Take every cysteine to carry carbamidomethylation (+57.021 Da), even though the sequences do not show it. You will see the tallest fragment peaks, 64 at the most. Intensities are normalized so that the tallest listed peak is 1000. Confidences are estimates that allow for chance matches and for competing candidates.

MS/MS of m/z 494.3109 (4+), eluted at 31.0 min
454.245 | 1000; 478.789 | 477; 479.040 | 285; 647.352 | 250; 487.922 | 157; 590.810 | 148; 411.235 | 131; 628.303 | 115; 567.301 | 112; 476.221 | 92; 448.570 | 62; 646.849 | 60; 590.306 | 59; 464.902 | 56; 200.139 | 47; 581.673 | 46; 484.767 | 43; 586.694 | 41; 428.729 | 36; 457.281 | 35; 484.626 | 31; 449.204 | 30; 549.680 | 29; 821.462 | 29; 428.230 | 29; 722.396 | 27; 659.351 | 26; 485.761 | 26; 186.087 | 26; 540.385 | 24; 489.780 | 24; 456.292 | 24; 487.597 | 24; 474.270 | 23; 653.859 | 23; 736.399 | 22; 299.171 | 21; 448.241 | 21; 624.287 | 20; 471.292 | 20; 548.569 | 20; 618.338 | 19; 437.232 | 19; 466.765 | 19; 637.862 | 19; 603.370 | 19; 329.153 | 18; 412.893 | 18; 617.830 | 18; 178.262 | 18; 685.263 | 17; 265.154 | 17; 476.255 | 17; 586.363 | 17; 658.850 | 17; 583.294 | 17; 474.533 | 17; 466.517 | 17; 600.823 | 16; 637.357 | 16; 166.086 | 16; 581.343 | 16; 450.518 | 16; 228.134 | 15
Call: AKQPAQKLAVGIKAVPNKL
Chance of being right: 60%
Precursor neutral mass: 1973.214 Da
Fragment ions: 200.139: b2 | 549.680: y16 3+ | 471.292: y4 | 603.370: b12 2+

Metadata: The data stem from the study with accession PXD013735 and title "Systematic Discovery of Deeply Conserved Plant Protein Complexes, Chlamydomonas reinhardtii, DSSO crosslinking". Species: Chlamydomonas reinhardtii. The sample: run type: fraction series; strain: UTEX 90; material: whole-cell native extract; treatment: DSSO crosslinking (0.5 mM, 1 hour); extract: size exclusion chromatography fraction of native extract; fraction: SEC fraction 15. Digestion was done with chymotrypsin. Spectra were acquired by CID fragmentation; the instrument was Orbitrap Fusion Lumos.